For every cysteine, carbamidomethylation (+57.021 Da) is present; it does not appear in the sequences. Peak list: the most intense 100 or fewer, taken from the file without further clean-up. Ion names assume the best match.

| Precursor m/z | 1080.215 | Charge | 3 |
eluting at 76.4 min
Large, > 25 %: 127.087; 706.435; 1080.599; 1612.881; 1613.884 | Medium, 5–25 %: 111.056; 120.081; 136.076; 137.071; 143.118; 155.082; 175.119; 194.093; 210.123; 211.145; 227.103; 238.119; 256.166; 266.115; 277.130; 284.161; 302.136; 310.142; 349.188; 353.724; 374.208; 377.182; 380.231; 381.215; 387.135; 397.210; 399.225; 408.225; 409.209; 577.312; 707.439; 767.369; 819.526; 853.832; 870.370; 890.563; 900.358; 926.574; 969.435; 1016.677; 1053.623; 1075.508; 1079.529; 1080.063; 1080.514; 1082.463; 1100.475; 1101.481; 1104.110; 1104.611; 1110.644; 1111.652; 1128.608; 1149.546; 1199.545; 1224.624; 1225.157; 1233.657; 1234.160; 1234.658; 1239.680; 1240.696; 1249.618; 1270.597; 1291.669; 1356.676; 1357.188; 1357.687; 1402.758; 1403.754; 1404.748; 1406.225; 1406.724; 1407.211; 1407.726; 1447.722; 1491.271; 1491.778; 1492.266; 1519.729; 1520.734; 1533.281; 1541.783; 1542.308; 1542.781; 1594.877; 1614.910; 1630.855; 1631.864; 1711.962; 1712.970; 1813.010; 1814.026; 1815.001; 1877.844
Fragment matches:
136.076,immonium Y
175.119,y1
353.724,y6++
374.208,int PIY
706.435,y6
707.439,y6 M+1
819.526,y7
890.563,y8
1053.623,y9
1110.644,y10
1111.652,y10 M+1
1239.680,y11
1402.758,y12
1403.754,y12 M+1
1404.748,y12 M+2
1594.877,y14-H2O
1612.881,y14
1613.884,y14 M+1
1711.962,y15
1712.970,y15 M+1
Candidates:
1. (carb)-TTGIVMDSGDGVTHIVPIYEGYALPHAILR (0.90)
Molecular formula: C145H228N38O44S
Monoisotopic mass: 3237.6492 Da
Share of listed intensity explained: 34%
Backbone bonds with an ion: 10 of 29
Organism: Homo sapiens
Measured neutral mass: 3237.623 Da
Order not fixed by the main ion series: T1-I15, P17-I18, P25-L29

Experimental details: The sample was prepared from Homo sapiens. Proteolytic enzyme: trypsin. Fragmentation technique: HCD.